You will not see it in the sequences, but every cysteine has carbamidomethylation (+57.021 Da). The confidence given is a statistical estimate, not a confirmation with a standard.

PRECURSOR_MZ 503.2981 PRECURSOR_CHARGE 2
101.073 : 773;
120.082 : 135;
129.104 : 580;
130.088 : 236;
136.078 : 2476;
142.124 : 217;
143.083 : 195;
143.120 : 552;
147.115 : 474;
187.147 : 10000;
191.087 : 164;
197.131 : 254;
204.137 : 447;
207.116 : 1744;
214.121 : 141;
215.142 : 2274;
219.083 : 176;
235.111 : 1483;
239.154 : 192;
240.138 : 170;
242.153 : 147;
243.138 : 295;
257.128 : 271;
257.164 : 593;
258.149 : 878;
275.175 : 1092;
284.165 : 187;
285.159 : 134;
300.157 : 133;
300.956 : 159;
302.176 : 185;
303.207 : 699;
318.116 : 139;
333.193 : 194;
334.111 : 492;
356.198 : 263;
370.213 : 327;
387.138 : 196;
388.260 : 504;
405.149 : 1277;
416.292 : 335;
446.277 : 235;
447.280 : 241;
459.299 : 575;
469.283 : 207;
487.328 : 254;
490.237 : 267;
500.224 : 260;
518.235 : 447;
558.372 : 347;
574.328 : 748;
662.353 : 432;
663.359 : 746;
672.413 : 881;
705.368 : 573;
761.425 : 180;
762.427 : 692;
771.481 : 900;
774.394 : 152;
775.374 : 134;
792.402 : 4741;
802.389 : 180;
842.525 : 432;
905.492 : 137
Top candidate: YAVNAAIVGK
Conf.: secure, 99%
Next best: n/a
Modified residues: none | Chemical formula: C46H76N12O13 | Calculated mass: 1004.5655 Da | Bond coverage: 9 of 9 | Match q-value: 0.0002
What each peak is:
147.115,y1
204.137,y2
303.207,y3
416.292,y4
487.328,y5
558.372,y6
672.413,y7
771.481,y8
842.525,y9
235.111,b2
129.104,y1-H2O
130.088,y1-NH3
207.116,a2
257.128,int(NAA)
285.159,int(AVN)
356.198,int(AVNA)
370.213,int(NAAI)
136.078,imm Y
Probably mixed in: TLSMDAIQK/2 at m/z 503.77, with b2 215.142, y2 275.175, b3 302.176, y3 388.260, y4 459.299, y5 574.328, y6 705.368, y7 792.402, y8 905.492

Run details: The sample: material: bacterial cells; medium: meat simulation medium; time: exponential growth phase. Enzyme used for proteolysis: trypsin. Spectra were acquired by HCD fragmentation; the instrument was Q Exactive HF-X.